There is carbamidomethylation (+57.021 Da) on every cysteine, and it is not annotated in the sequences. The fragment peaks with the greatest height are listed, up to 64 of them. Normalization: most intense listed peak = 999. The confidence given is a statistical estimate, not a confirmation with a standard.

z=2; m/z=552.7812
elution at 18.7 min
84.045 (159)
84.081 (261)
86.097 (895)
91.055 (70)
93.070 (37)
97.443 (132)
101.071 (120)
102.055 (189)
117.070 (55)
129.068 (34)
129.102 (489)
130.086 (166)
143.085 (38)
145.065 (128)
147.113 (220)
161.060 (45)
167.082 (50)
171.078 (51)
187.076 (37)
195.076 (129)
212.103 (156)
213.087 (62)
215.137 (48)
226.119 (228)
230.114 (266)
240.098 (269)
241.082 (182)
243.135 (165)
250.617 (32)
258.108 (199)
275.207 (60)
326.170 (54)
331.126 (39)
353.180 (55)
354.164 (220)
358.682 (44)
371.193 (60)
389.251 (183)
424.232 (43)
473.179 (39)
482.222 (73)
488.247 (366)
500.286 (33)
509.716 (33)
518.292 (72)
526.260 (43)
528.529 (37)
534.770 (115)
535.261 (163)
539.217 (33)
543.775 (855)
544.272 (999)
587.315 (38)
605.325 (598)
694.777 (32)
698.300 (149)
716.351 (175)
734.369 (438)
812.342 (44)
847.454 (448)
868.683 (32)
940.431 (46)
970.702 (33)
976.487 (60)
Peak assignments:
m/z 84.045: immonium E-H2O
m/z 84.081: immonium K-NH3
m/z 86.097: immonium L/I
m/z 101.071: a(1)
m/z 102.055: immonium E
m/z 129.102: y(1)-H2O
m/z 130.086: y(1)-NH3
m/z 147.113: y(1)
m/z 215.137: int(EL-CO)
m/z 230.114: a(2)
m/z 240.098: b(2)-H2O
m/z 241.082: b(2)-NH3
m/z 243.135: int(EL)
m/z 258.108: b(2)
m/z 275.207: y(2)
m/z 331.126: int(SEN)
m/z 353.180: b(3)-H2O
m/z 354.164: b(3)-NH3
m/z 358.682: y(6)-H2O++
m/z 371.193: b(3)
m/z 389.251: y(3)
m/z 424.232: y(7)++
m/z 482.222: b(4)-H2O
m/z 500.286: y(4)-H2O
m/z 518.292: y(4)
m/z 543.775: precursor-H2O++
m/z 544.272: precursor-NH3++
m/z 587.315: y(5)-H2O
m/z 605.325: y(5)
m/z 698.300: b(6)-H2O
m/z 716.351: y(6)-H2O
m/z 734.369: y(6)
m/z 812.342: b(7)-H2O
m/z 847.454: y(7)
m/z 940.431: b(8)-H2O
m/z 976.487: y(8)
Suggested sequence: QELESENKK (near certain, 99%)
Modified residues: none | Molecular formula: C45H77N13O19 | Calculated monoisotopic mass: 1103.5459 Da | Error: +1.8 ppm

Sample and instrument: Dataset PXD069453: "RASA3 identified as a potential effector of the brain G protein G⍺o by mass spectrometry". The biological material was derived from Mus musculus. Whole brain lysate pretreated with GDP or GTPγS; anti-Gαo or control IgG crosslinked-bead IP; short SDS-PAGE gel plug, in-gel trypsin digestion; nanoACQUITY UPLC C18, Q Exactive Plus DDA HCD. Sample details: material: whole brain lysate immunoprecipitate; treatment: anti-Gαo IP, GTPγS; dose: 100 µM nucleotide; extract: gel plug in-gel tryptic digest. Proteolytic enzyme: trypsin. Acquired on Q Exactive Plus with HCD.